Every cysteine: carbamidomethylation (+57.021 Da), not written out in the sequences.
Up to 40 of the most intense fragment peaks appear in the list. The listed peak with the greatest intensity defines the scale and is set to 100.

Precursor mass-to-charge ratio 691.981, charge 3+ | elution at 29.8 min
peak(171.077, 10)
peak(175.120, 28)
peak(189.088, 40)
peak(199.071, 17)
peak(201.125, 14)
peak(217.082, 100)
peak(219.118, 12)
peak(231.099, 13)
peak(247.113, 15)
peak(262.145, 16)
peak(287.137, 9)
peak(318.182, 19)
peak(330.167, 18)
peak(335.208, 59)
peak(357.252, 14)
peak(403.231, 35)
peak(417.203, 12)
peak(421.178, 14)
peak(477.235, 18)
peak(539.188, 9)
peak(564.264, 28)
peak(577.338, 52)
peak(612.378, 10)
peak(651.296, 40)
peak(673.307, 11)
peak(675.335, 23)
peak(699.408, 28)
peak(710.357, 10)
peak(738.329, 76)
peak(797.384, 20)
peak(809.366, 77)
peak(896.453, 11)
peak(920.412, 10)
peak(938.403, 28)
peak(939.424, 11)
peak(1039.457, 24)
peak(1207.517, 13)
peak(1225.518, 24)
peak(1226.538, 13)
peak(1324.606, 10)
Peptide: SEISSVM(+15.99)VGETEASSSSQDK
How sure: 99%
Mods: oxidation on M7 | Molecular formula: C81H136N22O39S | Theoretical neutral mass: 2072.9056 Da | Matched intensity: 59% | Bonds covered: 11 of 19 | Taxon: Homo sapiens | Residues whose order the peaks leave open: S1-E2, S5-V8, G9-E10, S17-K20
Peak labels: 189.088 is a2 | 199.071 is b2-H2O | 201.125 is internal IS | 217.082 is b2 | 219.118 is internal VM(+15.99)-CO | 231.099 is internal ET | 247.113 is internal VM(+15.99) | 330.167 is b3 | 417.203 is b4 | 421.178 is internal SSVM(+15.99) | 477.235 is y4 | 564.264 is y5 | 651.296 is y6 | 738.329 is y7 | 809.366 is y8 | 938.403 is y9 | 1039.457 is y10 | 1207.517 is y12-H2O | 1225.518 is y12

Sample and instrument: The analysed material came from Homo sapiens. The data were collected using HCD fragmentation.